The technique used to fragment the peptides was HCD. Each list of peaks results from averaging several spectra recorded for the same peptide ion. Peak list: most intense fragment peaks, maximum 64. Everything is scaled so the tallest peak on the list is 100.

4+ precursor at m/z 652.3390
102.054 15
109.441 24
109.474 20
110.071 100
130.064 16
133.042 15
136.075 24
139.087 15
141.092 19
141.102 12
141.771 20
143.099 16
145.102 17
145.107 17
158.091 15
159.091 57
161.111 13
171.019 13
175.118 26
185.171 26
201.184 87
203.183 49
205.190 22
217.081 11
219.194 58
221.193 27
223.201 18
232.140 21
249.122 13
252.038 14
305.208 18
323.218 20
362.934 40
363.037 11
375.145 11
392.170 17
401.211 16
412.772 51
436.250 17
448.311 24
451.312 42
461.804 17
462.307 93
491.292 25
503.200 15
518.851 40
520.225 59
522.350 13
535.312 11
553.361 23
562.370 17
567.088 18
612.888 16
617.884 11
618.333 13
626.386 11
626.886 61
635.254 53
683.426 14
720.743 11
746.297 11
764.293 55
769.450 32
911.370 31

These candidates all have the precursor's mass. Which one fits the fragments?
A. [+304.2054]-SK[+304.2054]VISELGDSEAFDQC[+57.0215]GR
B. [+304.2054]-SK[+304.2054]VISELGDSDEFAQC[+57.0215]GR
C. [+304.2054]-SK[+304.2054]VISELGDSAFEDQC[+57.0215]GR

The answer is C.

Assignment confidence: 99%
Ion assignments: 462.307 [b3++], 626.886 [b6++], 520.225 [y4+], 764.293 [y6+], 635.254 [y5+], 412.772 [b2++], 518.851 [b4++], 769.450 [b9++], 911.370 [y7+], 175.118 [y1+], 553.361 [b5-H2O++], 232.140 [y2+], 305.208 [cleaved tag], 562.370 [b5++], 392.170 [y3+], 102.054 [imm. E], 158.091 [y1-NH3+], 133.042 [imm. C(cam)], 503.200 [y4-NH3+], 683.426 [b7++], 375.145 [y3-NH3+], 617.884 [b6-H2O++]